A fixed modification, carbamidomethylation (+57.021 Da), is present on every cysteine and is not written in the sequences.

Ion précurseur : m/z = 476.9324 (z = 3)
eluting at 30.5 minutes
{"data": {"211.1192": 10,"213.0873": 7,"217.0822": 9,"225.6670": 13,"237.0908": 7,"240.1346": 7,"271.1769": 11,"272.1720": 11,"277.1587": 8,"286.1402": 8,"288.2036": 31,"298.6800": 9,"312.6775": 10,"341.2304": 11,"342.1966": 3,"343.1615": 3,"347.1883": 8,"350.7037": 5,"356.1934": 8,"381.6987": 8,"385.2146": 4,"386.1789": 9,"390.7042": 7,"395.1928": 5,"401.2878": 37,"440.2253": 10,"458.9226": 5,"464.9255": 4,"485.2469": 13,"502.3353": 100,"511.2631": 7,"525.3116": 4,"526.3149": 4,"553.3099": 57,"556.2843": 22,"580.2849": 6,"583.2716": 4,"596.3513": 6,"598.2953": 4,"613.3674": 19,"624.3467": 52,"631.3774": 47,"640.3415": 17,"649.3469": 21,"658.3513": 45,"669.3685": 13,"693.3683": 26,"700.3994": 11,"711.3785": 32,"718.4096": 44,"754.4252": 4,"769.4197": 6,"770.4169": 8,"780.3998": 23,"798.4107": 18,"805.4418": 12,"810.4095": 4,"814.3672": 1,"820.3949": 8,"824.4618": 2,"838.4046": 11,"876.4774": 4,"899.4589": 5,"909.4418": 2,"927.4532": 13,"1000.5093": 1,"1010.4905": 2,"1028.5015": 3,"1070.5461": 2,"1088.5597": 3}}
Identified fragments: 288.2036 y2; 401.2878 y3; 502.3353 y4; 631.3774 y5; 718.4096 y6; 805.4418 y7; 876.4774 y8; 1088.5597 y10; 658.3513 y12++; 341.2304 b3; 553.3099 b5; 277.1587 b5++; 624.3467 b6; 312.6775 b6++; 711.3785 b7; 356.1934 b7++; 798.4107 b8; 927.4532 b9; 1028.5015 b10; 271.1769 y2-NH3; 613.3674 y5-H2O; 700.3994 y6-H2O; 350.7037 y6-H2O++; 1070.5461 y10-H2O; 649.3469 y12-H2O++; 693.3683 b7-H2O; 347.1883 b7-H2O++; 780.3998 b8-H2O; 390.7042 b8-H2O++; 909.4418 b9-H2O; 1010.4905 b10-H2O; 525.3116 a5; 596.3513 a6; 770.4169 a8; 899.4589 a9; 1000.5093 a10; 213.0873 PD internal; 217.0822 SE internal; 440.2253 ARPD internal
Rank 1: IARPDASSETLIR
How sure: 99%
Could also be: none
Monoisotopic mass: 1427.7732 Da | Matched intensity: 76% | Bonds covered: 9 of 12 | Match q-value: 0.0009 | Stretches of unproven order: A2-R3, P4-D5, I12-R13

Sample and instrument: The protease used was trypsin. Run on Orbitrap Exploris 480, fragmented with HCD.